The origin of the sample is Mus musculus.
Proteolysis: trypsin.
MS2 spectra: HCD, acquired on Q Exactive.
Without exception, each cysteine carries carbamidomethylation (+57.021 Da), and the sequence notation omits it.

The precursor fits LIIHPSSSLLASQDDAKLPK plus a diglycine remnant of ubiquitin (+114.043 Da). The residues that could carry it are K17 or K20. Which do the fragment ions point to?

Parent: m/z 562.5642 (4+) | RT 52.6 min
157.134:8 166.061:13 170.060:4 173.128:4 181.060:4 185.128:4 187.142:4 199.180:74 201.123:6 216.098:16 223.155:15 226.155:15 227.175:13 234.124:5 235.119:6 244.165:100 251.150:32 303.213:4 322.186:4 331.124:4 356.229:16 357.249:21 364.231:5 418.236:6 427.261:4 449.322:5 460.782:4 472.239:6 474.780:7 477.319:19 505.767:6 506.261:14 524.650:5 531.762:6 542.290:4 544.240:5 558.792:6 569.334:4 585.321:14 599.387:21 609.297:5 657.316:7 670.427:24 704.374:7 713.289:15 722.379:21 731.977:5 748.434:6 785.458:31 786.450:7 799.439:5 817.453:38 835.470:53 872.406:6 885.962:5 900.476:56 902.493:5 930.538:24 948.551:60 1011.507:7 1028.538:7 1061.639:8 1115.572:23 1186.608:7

y2 at 244.165 and y3 at 357.249: consistent with K17, not with K20. The modification resides on K17; written in full, LIIHPSSSLLASQDDAK(gg)LPK.

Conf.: 99%
Matched peaks: 157.134: internal-LA-CO, 173.128: internal-SL-CO, 185.128: internal-LA, 199.180: a2, 201.123: internal-SL, 216.098: internal-SQ, 223.155: internal-IH-CO, 226.155: y2-H2O, 227.175: b2, 235.119: internal-HP, 244.165: y2, 251.150: internal-IH, 331.124: internal-SQD, 356.229: internal-K(gg)L, 357.249: y3, 418.236: b8++, 449.322: a4, 472.239: internal-PSSSL, 474.780: b9++, 477.319: b4, 505.767: y8-H2O++, 506.261: y8-NH3++, 542.290: internal-DAK(gg)L, 544.240: internal-DDAK(gg), 585.321: internal-PSSSLL, 599.387: y4, 670.427: y5, 748.434: b7, 785.458: y6, 817.453: b8-H2O, 835.470: b8, 885.962: y16++, 900.476: y7, 930.538: b9-H2O, 948.551: b9, 1011.507: y8-NH3, 1028.538: y8, 1061.639: b10, 1115.572: y9, 1186.608: y10